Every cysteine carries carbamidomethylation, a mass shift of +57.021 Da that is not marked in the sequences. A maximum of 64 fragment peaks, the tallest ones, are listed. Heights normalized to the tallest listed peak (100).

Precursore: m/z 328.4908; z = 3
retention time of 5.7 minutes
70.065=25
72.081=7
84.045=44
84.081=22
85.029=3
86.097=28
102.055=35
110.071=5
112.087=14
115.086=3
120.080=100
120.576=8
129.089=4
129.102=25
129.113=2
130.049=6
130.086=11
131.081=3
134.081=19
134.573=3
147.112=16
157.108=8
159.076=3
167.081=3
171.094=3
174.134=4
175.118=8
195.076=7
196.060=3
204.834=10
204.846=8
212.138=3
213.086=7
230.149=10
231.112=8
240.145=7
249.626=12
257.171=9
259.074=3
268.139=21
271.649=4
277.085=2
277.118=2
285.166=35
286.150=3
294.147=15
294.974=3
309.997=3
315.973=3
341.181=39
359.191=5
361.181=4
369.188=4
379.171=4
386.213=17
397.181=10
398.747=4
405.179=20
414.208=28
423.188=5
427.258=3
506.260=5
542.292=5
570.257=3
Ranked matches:
* RQEFEM[+15.9949]K - 99%
Theoretical neutral mass: 982.4542 Da; Error: -3.7 ppm; Matched intensity: 64%; Bond coverage: 5 of 6; Protein: Alpha-2-macroglobulin (A2M, Q7SIH1); Position in protein: 313-319; Organism: Bos taurus
Matched peaks: [(84.045, "imm E-H2O"), (84.081, "imm K-NH3"), (102.055, "imm E"), (112.087, "imm R-NH3"), (120.080, "imm F"), (129.102, "y_1-H2O+"), (129.113, "a_1+"), (130.086, "y_1-NH3+"), (134.081, "b_2-H2O++"), (134.573, "b_2-NH3++"), (147.112, "y_1+"), (230.149, "y_2-CH4SO+"), (257.171, "a_2+"), (259.074, "internal EM[+15.9949]-H2O"), (268.139, "b_2-NH3+"), (277.085, "internal EM[+15.9949]"), (277.118, "y_2-NH3+"), (285.166, "b_2+"), (294.147, "y_2+"), (359.191, "y_3-CH4SO+"), (386.213, "a_3+"), (397.181, "b_3-NH3+"), (405.179, "y_3-H2O+"), (414.208, "b_3+"), (423.188, "y_3+"), (506.260, "y_4-CH4SO+"), (570.257, "y_4+")]

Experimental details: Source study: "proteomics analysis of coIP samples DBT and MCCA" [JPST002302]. This one is from Mus musculus. Enzyme used for proteolysis: trypsin. Instrument: Q Exactive; fragmentation: HCD.